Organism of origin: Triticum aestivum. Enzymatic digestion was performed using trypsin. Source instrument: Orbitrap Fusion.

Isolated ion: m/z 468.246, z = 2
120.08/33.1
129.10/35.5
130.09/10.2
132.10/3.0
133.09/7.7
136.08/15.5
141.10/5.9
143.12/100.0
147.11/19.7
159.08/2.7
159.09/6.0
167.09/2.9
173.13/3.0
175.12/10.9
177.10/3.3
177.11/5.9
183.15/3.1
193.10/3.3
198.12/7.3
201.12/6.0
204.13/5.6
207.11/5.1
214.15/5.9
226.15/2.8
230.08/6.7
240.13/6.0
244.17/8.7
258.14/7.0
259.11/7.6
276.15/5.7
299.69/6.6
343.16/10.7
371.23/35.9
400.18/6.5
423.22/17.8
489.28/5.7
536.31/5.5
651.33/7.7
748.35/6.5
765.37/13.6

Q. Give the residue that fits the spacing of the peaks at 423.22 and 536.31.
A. The distance between the peaks is 113.09, which fits the residue mass of leucine or isoleucine (L/I), 113.08.

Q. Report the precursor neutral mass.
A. A neutral mass of 934.477 Da follows from (m/z − 1.00728) × 2.

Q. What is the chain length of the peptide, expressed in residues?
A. Its length is 8 residues.

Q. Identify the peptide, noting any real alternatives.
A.
1. EVNGLFEK (0.99)

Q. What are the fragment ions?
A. y1 (147.11); y2 (276.15); y3 (423.22); y4 (536.31); b3 (343.16); b4 (400.18); y1-H2O (129.10); y1-NH3 (130.09); y2-H2O (258.14); a2 (201.12); immonium F (120.08)